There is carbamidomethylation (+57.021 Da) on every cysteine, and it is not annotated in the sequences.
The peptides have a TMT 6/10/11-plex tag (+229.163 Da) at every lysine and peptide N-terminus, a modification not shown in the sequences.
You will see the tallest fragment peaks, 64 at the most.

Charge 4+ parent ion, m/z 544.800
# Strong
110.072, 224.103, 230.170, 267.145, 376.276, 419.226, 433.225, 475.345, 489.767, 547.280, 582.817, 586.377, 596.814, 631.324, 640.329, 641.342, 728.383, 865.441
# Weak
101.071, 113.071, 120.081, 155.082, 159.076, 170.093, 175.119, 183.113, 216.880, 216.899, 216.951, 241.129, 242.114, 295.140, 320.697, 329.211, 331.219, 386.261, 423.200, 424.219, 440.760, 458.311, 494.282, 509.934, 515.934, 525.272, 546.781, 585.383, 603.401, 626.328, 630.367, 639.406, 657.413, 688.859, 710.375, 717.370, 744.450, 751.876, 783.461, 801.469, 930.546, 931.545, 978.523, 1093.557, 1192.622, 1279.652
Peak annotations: y1 (376.276), y2 (475.345), y3 (603.401), b1 (331.219), b2 (494.282), b4 (728.383), b5 (865.441), b5++ (433.225), b6 (978.523), b6++ (489.767), b7 (1093.557), b7++ (547.280), b8 (1192.622), b8++ (596.814), b9 (1279.652), b9++ (640.329), b10++ (688.859), b11++ (717.370), b12++ (751.876), y3-NH3 (586.377), y4-NH3 (657.413), y4-NH3++ (329.211), y6-NH3 (783.461), y7-NH3++ (440.760), b4-H2O (710.375), b5-H2O++ (424.219), b9-H2O++ (631.324), internal-PG (155.082), internal-PGS[Dehydrated] (224.103), internal-SPG (242.114), internal-PGS[Dehydrated]A (295.140), internal-PGS[Dehydrated]AQ (423.200), imm(Q) (101.071), imm(H) (110.072), imm(F) (120.081), tag ion (230.170)
First choice: TYFSHIDVSPGS[Dehydrated]AQVK (fairly high)
Mods: dehydration on S12
Molecular formula: C94[13C]8H156N22[15N]2O28
Theoretical neutral mass: 2175.1730 Da
Share of listed intensity explained: 79%
Measured neutral mass: 2175.171 Da

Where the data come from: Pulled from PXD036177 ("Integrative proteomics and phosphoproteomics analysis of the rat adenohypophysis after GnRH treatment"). Organism(s): Rattus norvegicus. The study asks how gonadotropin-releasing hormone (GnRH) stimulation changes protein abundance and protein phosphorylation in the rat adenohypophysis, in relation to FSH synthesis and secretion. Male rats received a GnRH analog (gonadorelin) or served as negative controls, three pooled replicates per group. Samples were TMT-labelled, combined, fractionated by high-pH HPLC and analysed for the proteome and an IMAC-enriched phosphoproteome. Proteins were digested with trypsin. Instrument and fragmentation method: Q Exactive HF, HCD.